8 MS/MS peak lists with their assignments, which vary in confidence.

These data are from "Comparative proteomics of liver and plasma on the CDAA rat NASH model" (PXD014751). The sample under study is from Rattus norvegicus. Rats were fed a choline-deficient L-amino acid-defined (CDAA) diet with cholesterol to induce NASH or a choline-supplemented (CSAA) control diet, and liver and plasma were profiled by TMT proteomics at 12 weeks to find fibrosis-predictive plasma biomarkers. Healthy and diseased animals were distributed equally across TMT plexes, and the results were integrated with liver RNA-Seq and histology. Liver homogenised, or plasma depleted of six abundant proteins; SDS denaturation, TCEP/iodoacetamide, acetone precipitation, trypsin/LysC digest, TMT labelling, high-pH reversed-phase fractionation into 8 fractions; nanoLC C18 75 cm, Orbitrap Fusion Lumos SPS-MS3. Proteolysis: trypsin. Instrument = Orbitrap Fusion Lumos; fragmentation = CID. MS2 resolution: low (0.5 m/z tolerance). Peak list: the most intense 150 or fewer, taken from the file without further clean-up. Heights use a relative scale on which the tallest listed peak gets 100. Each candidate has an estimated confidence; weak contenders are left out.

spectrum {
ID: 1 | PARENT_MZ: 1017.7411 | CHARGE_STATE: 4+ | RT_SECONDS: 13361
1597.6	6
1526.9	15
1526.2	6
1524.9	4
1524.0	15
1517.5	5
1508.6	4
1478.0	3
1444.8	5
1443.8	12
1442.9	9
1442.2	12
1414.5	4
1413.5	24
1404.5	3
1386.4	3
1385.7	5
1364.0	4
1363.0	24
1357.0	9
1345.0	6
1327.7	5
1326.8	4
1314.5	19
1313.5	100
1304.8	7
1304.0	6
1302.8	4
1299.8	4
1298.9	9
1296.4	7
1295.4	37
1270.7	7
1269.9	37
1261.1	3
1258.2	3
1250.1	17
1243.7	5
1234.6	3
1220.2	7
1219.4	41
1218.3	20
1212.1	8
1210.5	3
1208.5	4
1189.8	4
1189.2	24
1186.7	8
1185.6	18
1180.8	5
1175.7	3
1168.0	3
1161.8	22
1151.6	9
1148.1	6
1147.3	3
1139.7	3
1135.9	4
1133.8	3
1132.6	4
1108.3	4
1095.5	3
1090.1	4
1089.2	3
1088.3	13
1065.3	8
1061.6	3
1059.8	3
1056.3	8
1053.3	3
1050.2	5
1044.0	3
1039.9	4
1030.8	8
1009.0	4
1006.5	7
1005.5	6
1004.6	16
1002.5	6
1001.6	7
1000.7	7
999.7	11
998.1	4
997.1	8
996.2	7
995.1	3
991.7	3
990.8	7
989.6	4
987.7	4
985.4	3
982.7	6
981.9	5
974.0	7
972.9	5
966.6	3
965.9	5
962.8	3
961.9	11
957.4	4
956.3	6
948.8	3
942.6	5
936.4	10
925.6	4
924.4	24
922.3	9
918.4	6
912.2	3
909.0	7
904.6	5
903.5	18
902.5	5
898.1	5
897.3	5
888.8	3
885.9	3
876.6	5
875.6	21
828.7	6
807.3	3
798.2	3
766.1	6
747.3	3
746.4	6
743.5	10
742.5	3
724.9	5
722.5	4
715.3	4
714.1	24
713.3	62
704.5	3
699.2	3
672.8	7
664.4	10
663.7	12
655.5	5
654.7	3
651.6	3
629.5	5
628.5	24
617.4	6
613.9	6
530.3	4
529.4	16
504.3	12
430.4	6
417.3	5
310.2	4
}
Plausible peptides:
* (tmt)-TVVVN(deam)C(cam)NPETVSTDFDEC(cam)DK(tmt)LYFEELSLER: 0.90
* (tmt)-TVVVNC(cam)N(deam)PETVSTDFDEC(cam)DK(tmt)LYFEELSLER: 0.05
The site of the modification is ambiguous.
Formula: C171[13C]8H277N39[15N]2O62S2 | Precursor mass error: -2.0 ppm | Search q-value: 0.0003 | Taxon: Rattus norvegicus | Observed mass: 4066.935 Da | Residues the ladder does not order: T1-V2, N7-E9, D16-L21, F23-E24, L28-R30
Peak annotations, assuming the first:
- y19++, 1313.5
- y17++, 1219.4
- y18++, 1269.9
- y21++, 1413.5
- b4, 628.5
- y20++, 1363.0
- y16++, 1161.8
- y7 or a6, 875.6
- y9, 1185.6
- b6, 903.5
- y8-H2O, 1004.6
- b3, 529.4
- b22++, 1524.0
- y15++, 1088.3
- y4, 504.3
- b11, 1443.8
- b21++, 1442.2
- b5, 743.5
- y9 isotope, 1186.7
- b2, 430.4
- y5, 617.4
- y6, 746.4
- b6 isotope, 904.6
- y3, 417.3
- b4 isotope, 629.5
- b10-NH3, 1327.7
- b11 isotope, 1444.8
- b9, 1243.7
- b3 isotope, 530.3
- y6 isotope, 747.3

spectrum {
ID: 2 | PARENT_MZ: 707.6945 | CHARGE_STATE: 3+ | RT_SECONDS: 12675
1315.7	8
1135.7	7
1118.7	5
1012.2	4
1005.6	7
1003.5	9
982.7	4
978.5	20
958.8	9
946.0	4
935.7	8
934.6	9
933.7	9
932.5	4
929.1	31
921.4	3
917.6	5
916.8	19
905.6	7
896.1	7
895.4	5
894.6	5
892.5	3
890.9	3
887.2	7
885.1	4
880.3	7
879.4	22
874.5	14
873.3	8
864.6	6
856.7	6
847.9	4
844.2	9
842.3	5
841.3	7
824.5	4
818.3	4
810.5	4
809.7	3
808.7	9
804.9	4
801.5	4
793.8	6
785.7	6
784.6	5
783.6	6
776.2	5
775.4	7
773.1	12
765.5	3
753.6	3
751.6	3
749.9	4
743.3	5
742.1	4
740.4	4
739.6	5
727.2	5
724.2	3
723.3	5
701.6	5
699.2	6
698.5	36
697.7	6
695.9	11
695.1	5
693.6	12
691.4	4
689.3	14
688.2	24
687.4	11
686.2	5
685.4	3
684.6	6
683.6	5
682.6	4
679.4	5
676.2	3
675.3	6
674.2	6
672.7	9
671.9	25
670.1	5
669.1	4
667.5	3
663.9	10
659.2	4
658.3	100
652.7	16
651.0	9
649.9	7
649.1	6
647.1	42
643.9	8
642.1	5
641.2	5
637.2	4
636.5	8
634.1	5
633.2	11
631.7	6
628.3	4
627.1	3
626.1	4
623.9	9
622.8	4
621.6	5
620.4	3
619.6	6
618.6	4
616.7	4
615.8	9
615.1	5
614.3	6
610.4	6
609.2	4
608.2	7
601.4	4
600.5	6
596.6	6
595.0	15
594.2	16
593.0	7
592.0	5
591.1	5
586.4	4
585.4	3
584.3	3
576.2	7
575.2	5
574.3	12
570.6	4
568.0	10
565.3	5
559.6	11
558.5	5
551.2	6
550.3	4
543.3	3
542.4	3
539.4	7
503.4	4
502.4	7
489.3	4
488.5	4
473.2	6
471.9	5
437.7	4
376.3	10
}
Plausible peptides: not identified
Observed mass: 2120.062 Da

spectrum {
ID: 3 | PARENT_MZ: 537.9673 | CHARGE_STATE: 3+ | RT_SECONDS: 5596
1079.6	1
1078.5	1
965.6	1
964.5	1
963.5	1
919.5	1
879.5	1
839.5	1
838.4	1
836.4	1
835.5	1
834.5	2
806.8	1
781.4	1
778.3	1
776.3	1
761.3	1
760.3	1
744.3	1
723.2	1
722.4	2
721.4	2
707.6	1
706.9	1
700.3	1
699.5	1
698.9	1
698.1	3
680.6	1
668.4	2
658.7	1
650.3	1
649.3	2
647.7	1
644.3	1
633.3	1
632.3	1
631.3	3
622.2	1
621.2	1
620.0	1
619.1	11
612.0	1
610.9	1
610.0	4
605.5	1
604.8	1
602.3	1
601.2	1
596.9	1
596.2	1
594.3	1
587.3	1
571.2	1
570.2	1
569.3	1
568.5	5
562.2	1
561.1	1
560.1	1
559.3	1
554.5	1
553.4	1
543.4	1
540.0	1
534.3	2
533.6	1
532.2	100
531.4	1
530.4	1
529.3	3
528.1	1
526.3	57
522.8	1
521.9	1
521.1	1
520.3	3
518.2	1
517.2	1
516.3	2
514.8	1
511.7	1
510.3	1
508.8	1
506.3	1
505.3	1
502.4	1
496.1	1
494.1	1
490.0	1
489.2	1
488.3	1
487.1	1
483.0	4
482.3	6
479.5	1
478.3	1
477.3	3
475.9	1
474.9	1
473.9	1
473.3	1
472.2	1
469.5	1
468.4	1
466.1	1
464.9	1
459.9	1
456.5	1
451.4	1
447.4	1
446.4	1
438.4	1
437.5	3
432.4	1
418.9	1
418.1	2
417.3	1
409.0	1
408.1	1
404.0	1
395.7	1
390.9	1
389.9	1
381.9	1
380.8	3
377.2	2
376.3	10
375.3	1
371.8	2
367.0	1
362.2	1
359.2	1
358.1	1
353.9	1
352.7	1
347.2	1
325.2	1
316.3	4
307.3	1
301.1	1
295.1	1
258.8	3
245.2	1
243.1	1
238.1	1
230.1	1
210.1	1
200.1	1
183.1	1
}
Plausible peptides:
* AQTAHIVLEDGTK(tmt): 0.99
Formula: C67[13C]4H119N18[15N]O23 | Precursor mass error: -1.9 ppm | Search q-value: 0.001 | Taxon: Rattus norvegicus | Observed mass: 1610.880 Da | Residues the ladder does not order: A1-V7, D10-G11
Peak annotations:
- precursor-H2O+++, 532.2
- b12++, 619.1
- y1, 376.3
- b9++, 482.3
- b11++, 568.5
- b12-H2O++, 610.0
- y2, 477.3
- y4-H2O, 631.3
- y11-H2O++, 698.1
- y3-H2O, 516.3
- b8, 834.5
- b8++, 418.1
- b7, 721.4
- y1 isotope, 377.2
- b8 isotope, 835.5
- y4-H2O isotope, 632.3
- y2 isotope, 478.3

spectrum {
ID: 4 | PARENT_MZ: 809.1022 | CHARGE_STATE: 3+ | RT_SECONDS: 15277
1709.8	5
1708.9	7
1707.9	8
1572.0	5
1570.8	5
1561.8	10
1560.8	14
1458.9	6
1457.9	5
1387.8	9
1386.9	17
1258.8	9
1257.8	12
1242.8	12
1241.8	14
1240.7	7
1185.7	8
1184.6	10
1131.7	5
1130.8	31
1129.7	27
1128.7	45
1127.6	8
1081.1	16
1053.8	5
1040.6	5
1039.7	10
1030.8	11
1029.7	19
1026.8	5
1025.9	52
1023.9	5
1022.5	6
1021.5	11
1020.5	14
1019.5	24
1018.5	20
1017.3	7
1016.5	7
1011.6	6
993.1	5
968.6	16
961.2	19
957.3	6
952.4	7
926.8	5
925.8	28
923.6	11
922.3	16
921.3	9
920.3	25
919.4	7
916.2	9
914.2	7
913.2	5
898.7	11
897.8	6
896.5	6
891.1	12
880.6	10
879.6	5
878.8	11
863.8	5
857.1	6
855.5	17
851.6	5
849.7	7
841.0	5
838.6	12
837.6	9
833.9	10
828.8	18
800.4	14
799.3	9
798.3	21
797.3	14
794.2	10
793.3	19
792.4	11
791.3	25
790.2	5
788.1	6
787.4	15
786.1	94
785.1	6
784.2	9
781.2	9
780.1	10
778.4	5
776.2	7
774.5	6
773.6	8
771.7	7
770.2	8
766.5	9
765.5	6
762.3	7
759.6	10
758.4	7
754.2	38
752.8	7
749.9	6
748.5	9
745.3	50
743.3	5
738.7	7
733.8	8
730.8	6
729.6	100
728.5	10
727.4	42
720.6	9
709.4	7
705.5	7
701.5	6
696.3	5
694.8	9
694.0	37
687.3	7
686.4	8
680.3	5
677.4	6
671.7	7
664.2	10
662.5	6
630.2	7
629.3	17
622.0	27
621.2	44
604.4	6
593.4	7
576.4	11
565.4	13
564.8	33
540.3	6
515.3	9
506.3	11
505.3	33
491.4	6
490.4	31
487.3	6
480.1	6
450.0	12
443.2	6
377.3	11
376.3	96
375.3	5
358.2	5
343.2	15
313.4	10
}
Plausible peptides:
* (tmt)-IFPVETLVEEAIQC(triox)AEK(tmt): 0.90
Formula: C102[13C]8H179N21[15N]2O35S | Precursor mass error: -0.7 ppm | Taxon: Rattus norvegicus | Observed mass: 2424.285 Da | Residues the ladder does not order: P3-V4, E5-L7
Peak annotations:
- b11++, 729.6
- y1, 376.3
- b12++, 786.1
- b16++, 1025.9
- b8, 1128.7
- y4, 727.4
- b10++, 694.0
- b8++, 564.8
- y2, 505.3
- b2, 490.4
- b14++, 925.8
- b8 isotope, 1129.7
- b7, 1029.7
- b15++, 961.2
- b9++, 629.3
- b10, 1386.9
- y5, 855.5
- y6 or y15++, 968.6
- b1, 343.2
- b9, 1257.8
- y1 isotope, 377.3
- y2 isotope, 506.3
- b7 isotope, 1030.8
- y3, 576.4
- y4 isotope, 728.5
- y7, 1039.7
- b9 isotope, 1258.8
- b11-H2O++, 720.6
- b10 isotope, 1387.8
- b4, 686.4
- y4-H2O, 709.4
- b7-H2O, 1011.6
- b2 isotope, 491.4
- y2-H2O, 487.3
- b11, 1457.9
- b12 isotope, 1572.0
- b12, 1570.8
- y7 isotope, 1040.6

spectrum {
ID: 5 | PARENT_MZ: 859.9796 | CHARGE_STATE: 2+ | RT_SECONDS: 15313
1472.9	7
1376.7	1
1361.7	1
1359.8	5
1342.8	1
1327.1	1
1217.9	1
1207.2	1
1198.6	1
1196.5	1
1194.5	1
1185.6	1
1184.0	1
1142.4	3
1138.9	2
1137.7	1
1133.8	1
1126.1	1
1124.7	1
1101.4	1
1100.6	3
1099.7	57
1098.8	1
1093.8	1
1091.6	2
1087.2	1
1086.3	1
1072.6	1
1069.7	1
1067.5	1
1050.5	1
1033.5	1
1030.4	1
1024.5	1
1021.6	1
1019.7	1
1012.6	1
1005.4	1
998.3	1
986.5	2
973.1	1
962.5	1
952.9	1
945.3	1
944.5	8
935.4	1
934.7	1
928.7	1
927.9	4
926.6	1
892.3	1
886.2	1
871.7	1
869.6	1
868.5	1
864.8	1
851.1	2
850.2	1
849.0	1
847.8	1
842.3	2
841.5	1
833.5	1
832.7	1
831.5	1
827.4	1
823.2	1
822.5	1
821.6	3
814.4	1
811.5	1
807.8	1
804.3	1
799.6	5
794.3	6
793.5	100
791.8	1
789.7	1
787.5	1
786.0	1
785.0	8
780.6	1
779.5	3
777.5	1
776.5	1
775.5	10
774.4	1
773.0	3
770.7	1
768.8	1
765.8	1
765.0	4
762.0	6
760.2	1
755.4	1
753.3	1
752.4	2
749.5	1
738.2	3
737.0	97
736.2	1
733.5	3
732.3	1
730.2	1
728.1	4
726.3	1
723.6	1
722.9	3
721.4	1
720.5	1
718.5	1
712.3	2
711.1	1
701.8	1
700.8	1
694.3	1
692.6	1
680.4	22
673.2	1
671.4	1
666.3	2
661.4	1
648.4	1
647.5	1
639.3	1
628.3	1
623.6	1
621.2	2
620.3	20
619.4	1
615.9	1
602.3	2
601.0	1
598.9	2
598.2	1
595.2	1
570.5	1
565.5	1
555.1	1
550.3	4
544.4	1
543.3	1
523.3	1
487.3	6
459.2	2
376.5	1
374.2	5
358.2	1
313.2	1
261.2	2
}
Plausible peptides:
* (tmt)-LGLDFPNLPYLID: 0.99
Formula: C80[13C]4H128N15[15N]O22 | Precursor mass error: -2.7 ppm | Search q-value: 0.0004 | Observed mass: 1717.945 Da | Residues the ladder does not order: L1-D4, P6-N7, P9-Y10, I12-D13
Peak annotations:
- b8, 1099.7
- y5, 620.3
- b5, 775.5
- y8, 944.5
- b11, 1472.9
- b10, 1359.8
- y6, 733.5
- b8 isotope, 1100.6
- precursor-H2O++, 851.1
- y5-H2O, 602.3
- y9, 1091.6
- b7, 986.5
- y5 isotope, 621.2
- b5 isotope, 776.5

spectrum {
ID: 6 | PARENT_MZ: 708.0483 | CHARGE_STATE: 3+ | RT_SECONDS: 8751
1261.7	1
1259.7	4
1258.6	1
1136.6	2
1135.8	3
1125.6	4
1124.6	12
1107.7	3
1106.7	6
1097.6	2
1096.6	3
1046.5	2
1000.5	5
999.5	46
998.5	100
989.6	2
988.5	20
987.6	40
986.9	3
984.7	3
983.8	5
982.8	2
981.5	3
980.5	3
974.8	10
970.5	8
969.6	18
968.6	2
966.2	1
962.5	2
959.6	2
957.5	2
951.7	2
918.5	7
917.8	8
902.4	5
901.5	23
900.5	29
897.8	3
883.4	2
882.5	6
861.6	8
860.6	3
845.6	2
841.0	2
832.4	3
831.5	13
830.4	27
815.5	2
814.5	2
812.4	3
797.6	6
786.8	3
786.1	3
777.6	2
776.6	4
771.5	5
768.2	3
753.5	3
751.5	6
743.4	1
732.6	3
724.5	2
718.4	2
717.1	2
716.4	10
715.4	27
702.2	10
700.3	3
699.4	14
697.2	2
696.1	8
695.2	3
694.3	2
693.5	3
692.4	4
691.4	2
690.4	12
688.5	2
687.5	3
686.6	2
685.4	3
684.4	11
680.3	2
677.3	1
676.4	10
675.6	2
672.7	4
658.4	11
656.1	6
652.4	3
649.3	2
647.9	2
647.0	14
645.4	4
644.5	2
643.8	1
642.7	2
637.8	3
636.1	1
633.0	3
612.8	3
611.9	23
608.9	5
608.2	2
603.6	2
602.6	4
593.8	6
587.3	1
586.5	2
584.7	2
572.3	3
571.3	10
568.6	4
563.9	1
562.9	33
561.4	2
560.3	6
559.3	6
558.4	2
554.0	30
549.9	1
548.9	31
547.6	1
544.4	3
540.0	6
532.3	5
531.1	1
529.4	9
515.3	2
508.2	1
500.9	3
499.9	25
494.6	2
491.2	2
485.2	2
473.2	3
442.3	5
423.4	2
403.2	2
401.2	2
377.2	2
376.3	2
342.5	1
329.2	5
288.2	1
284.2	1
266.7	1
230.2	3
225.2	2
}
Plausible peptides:
* (tmt)-VLELSESHPAN(deam)GEQILR: 0.90
Formula: C89[13C]4H153N24[15N]O31 | Precursor mass error: -1.8 ppm | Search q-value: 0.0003 | Observed mass: 2121.123 Da | Residues the ladder does not order: P9-A10, Q14-I15
Peak annotations:
- y9, 998.5
- y9 isotope, 999.5
- b7, 987.6
- b8++, 562.9
- b8-H2O++, 554.0
- b6, 900.5
- y7, 830.4
- y6, 715.4
- y9++, 499.9
- b7 isotope, 988.5
- b7-H2O, 969.6
- b10++, 647.0
- y7 isotope, 831.5
- b8, 1124.6
- y5, 658.4
- b4, 684.4
- b16++, 974.8
- b3, 571.3
- precursor-H2O+++, 702.2
- y12++, 676.4
- y6 isotope, 716.4
- y4, 529.4
- b15++, 917.8
- b7-H2O isotope, 970.5
- b6-H2O, 882.5
- b2, 442.3
- b5, 771.5
- b1, 329.2
- b8 isotope, 1125.6
- b5-H2O, 753.5
- b3 isotope, 572.3
- y7-H2O, 812.4
- b4 isotope, 685.4

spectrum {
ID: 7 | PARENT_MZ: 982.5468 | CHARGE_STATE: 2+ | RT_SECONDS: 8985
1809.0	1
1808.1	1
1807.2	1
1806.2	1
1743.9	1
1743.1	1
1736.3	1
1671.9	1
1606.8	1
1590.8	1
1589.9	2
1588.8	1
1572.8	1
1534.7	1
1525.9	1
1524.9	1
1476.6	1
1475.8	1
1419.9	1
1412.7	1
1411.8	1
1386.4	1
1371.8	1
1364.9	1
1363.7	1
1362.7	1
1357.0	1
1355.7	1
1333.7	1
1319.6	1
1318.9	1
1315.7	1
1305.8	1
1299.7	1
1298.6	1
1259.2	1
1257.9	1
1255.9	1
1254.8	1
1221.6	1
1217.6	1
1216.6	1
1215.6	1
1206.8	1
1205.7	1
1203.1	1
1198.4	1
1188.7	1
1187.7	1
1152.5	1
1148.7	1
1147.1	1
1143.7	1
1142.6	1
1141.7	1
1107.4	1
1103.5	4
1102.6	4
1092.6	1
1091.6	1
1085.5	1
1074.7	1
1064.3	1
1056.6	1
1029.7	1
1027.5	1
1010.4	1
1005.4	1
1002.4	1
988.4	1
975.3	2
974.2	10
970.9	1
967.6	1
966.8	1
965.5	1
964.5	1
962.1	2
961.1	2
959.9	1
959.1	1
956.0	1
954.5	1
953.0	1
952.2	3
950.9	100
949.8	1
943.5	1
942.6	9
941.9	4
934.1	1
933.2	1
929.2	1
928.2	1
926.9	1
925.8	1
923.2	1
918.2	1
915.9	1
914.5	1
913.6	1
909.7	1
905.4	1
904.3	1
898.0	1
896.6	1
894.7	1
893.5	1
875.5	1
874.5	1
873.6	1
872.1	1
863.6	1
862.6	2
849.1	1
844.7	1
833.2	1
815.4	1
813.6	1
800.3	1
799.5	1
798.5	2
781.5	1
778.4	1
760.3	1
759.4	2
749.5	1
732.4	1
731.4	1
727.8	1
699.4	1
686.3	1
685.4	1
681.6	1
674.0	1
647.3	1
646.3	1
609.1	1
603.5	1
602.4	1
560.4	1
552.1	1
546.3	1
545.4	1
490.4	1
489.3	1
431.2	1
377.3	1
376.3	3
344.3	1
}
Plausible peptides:
* (tmt)-NSNTLNNDIM(ox)LIK(tmt): 0.90
Formula: C78[13C]8H148N20[15N]2O27S | Precursor mass error: -1.2 ppm | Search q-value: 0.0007 | Taxon: Bos taurus | Observed mass: 1963.079 Da | Residues the ladder does not order: N1-D8, I9-I12
Peak annotations:
- b8, 1102.6
- b8 isotope, 1103.5
- y1, 376.3
- y5, 862.6
- y5 isotope, 863.6
- y1 isotope, 377.3

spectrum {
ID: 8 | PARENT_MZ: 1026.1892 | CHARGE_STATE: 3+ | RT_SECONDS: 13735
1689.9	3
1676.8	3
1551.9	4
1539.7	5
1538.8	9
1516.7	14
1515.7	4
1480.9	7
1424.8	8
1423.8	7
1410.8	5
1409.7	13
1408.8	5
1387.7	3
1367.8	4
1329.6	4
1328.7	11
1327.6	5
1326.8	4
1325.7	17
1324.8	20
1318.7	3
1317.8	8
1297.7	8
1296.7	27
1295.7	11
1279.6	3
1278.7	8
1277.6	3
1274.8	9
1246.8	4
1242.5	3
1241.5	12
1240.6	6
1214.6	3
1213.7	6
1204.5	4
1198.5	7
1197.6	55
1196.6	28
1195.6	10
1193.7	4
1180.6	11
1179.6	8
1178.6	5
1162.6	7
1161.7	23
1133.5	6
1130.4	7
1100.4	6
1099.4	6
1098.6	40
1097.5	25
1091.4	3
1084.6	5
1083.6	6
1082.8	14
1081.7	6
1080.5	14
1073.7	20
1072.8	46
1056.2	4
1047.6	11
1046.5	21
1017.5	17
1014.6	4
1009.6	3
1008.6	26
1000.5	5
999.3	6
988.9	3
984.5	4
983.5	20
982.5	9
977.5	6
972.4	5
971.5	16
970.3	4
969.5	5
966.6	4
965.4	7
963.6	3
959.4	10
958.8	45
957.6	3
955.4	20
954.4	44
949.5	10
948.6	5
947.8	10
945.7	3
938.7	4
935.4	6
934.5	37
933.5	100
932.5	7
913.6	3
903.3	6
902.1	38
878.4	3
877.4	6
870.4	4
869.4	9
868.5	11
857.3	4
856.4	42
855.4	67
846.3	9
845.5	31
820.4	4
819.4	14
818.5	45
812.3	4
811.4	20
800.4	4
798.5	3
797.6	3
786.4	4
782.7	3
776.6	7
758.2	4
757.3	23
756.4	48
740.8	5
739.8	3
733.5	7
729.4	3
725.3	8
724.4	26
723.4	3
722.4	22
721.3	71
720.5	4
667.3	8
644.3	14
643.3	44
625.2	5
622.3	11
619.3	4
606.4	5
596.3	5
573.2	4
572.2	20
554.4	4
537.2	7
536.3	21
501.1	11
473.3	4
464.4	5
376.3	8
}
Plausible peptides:
* (tmt)-DNYVPEVSALDQEIIEVDPDTK(tmt)E: 0.99
Formula: C129[13C]8H216N28[15N]2O49 | Precursor mass error: -2.7 ppm | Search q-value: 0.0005 | Observed mass: 3075.546 Da | Residues the ladder does not order: D1-Y3, V4-V7, A9-L10, D11-Q12, E16-V17, D18-D20, T21-E23
Peak annotations:
- y6, 933.5
- b4 or y4, 721.3
- b17++, 1072.8
- b15++, 958.8
- y5 or b5, 818.5
- b14++, 902.1
- y6 isotope, 934.5
- b13++, 845.5
- y8, 1161.7
- b7, 1046.5
- y11, 1516.7
- b7 isotope, 1047.6
- b3, 622.3
- b15-H2O++, 949.5
- y9, 1274.8
- b10, 1317.8
- y8 isotope, 1162.6
- b8, 1133.5
- y3, 606.4
- b10 isotope, 1318.7
- b13, 1689.9
- y10, 1387.7